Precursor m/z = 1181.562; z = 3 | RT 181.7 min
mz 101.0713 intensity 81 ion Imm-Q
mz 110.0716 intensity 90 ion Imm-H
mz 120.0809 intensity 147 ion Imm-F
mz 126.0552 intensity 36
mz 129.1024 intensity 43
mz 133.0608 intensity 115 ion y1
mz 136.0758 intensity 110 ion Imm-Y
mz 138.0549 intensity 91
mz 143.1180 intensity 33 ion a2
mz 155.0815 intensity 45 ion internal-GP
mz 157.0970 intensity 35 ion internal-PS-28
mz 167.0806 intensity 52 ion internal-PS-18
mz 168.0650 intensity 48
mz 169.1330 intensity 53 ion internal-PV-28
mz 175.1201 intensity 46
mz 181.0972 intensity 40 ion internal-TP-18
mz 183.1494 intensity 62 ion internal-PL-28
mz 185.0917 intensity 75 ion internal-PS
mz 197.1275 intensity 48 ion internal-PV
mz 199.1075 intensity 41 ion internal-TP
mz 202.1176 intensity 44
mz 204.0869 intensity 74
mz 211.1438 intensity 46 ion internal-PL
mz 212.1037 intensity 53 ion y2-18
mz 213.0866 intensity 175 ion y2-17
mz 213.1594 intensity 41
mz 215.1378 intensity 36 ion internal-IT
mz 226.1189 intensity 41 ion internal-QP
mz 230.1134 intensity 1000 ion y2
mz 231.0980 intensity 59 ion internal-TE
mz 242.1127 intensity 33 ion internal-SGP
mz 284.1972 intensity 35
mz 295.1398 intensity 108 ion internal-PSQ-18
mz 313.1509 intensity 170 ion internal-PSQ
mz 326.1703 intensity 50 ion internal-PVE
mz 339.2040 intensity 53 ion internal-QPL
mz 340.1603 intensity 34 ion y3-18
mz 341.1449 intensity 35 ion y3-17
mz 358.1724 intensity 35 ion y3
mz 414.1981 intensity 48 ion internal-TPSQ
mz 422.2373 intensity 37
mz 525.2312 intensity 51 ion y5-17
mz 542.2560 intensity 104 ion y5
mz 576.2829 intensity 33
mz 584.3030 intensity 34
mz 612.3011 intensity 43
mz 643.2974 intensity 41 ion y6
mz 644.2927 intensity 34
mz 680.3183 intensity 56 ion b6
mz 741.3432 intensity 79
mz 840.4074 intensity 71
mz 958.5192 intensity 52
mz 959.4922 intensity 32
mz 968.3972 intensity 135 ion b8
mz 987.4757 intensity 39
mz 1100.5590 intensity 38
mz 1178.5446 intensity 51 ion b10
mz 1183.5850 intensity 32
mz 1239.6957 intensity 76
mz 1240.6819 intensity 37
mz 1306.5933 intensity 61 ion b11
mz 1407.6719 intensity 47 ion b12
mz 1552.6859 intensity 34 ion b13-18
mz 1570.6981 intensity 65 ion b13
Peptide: GIGEWHC(+57.02)QPLQTYPSSSGPVEVFITETPSQPN
Chance of being right: 0.90
Modified residues: carbamidomethylation on C7
Formula: C157H232N40O52S
Calculated mass: 3541.6460 Da
Bonds covered: 11 of 31
Protein: Fibronectin (FN1, P02751)
Species: Homo sapiens
Order not shown by the fragments: G1-H6, C7-Q8, P9-L10, P14-E26, P28-S29

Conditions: Sample organism: Homo sapiens. Fragmentation was carried out by HCD.